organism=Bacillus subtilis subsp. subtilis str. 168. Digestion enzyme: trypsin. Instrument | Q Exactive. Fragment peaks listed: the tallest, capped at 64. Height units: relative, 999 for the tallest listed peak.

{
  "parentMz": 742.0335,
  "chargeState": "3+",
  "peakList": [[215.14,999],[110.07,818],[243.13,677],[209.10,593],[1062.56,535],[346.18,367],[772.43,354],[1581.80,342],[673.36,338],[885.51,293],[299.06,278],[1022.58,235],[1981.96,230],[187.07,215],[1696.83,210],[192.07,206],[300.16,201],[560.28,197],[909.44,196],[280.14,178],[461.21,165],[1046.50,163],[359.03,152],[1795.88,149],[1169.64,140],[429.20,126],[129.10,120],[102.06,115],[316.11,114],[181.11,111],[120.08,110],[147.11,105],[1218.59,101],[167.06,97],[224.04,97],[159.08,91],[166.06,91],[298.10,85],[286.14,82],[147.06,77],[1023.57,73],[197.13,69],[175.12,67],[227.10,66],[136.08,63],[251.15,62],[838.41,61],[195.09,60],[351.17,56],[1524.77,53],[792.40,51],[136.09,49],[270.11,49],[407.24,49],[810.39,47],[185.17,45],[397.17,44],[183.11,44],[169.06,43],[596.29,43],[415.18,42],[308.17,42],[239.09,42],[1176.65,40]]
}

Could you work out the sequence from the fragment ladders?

The precursor is at m/z 742.0335, its charge is 3+, and its neutral mass is 2223.079 Da.

y series, C-terminal residue first, counted from water plus a proton (19.018):
y1 175.12: +156.10 = R
y3 346.18: +171.06 = a gap that could be G + N
y4 461.21: +115.03 = D
y5 560.28: +99.07 = V
y6 673.36: +113.08 = L/I
y7 772.43: +99.07 = V
y8 885.51: +113.08 = L/I
y9 1022.58: +137.07 = H
y10 1169.64: +147.06 = F
y 1524.77: +355.13 = an unassigned stretch
y 1581.80: +57.03 = G
y 1696.83: +115.03 = D
y 1795.88: +99.05 = V
y 1981.96: +186.08 = a gap that could be W, or A + D, or E + G
Gap from the last y ion to MH+: 242.13 = a gap that could be E + L/I, or K + N

The b series is read from the N-terminus and starts from a proton (1.007):
b2 243.13: +242.12 = a gap that could be E + L/I, or K + N
b3 300.16: +57.03 = G
b4 429.20: +129.04 = E

Reading, N- to C-terminus: [gap 242.12]GEVDG[gap 355.13]FHLVLVD[gap 171.06]R (unresolved stretches are given as masses). Read L as L or I.

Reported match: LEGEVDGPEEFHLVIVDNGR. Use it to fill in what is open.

The gap of 242.12 is LE, calculated 242.127.
The gap of 355.13 is PEE, calculated 355.138.
The gap of 171.06 is NG, calculated 171.064.
Peptide mass: 2223.081 Da (calculated).

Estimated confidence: high, 99%
Fragment ions: 175.12: y1, 346.18: y3, 461.21: y4, 560.28: y5, 673.36: y6, 772.43: y7, 885.51: y8, 1022.58: y9, 1169.64: y10, 1524.77: y13, 1581.80: y14, 1696.83: y15, 1795.88: y16, 1981.96: y18, 243.13: b2, 300.16: b3, 429.20: b4, 215.14: a2, 159.08: internal EG-CO, 169.06: internal EG-H2O, 187.07: internal EG, 227.10: internal PE, 251.15: internal HL, 270.11: internal DGP, 286.14: internal GEV, 298.10: internal EGE-H2O, 316.11: internal EGE, 415.18: internal EGEV, 102.06: Imm-E, 110.07: Imm-H, 120.08: Imm-F